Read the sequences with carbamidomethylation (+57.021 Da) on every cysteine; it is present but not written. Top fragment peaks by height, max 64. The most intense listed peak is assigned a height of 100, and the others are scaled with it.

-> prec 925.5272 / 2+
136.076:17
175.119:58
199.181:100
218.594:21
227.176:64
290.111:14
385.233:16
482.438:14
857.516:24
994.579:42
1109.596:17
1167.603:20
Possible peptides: {"IIVSGTIGDHGATILNLR": "90%"}
Error: -1.2 ppm | Backbone bonds with an ion: 5 of 17 | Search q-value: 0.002 | Species: Proteus mirabilis | Residues whose order the peaks leave open: V3-G8, G11-L17
Assigned peaks:
- 175.119: y1
- 199.181: a2
- 227.176: b2
- 857.516: y8
- 994.579: y9
- 1109.596: y10

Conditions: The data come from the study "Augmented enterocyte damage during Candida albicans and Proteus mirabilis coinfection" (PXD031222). The study covers Candida albicans and Proteus mirabilis HI4320. Sample conditions: strain: HI4320; medium: KBM cell culture medium; treatment: none (unconditioned medium); time: 5 h. Protease used: trypsin. Instrument for these spectra: Q Exactive HF.